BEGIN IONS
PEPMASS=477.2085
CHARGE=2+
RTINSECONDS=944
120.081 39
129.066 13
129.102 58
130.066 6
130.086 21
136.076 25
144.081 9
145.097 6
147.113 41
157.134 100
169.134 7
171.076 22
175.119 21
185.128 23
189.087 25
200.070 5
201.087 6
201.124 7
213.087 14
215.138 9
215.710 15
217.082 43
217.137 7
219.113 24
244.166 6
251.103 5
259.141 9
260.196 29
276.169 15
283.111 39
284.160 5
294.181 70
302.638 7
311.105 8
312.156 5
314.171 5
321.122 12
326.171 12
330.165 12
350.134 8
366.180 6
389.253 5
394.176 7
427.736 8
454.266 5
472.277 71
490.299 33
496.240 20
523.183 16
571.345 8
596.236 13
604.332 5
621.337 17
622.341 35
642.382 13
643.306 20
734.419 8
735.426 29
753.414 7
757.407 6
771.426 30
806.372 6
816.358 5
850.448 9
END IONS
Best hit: M[Oxidation]YFSDFK
Certainty: 99%
Could also be: none
Precursor error: +2.5 ppm
Intensity explained: 32%
Bonds covered: 5 of 6
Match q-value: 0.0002
Protein's organism: Brachypodium distachyon
Neutral mass: 952.402 Da
Order not fixed by the main ion series: S4-D5
Marked peaks: 120.081: imm F | 129.102: y1-H2O | 130.086: y1-NH3 | 136.076: imm Y | 147.113: y1 | 283.111: a2 | 294.181: y2 | 311.105: b2 | 350.134: internal-FSD | 394.176: b3-CH4SO | 496.240: y4 | 596.236: b5-CH4SO | 643.306: y5 | 806.372: y6
Likely co-fragmented peptide: TDLMTITR, charge 2, m/z 475.75; its peaks: 175.119: y1 | 217.082: b2 | 276.169: y2 | 330.165: b3 | 389.253: y3 | 490.299: y4 | 621.337: y5 | 734.419: y6

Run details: Sample source (organism): Brachypodium distachyon. The study looks for proteins that interact with the Brachypodium distachyon Regulator of Stress and Flowering protein (BdRFS) in healthy leaf tissue. An N-terminally His-SUMO-tagged BdRFS, truncated by its first 45 residues to make it soluble, was used as bait for co-immunoprecipitation, and the eluted proteins were identified by LC-MS/MS. Sample conditions: material: leaf; health: healthy; extract: co-immunoprecipitation eluate, in-gel trypsin digest. The protease here was trypsin. Acquired on Q Exactive HF with HCD.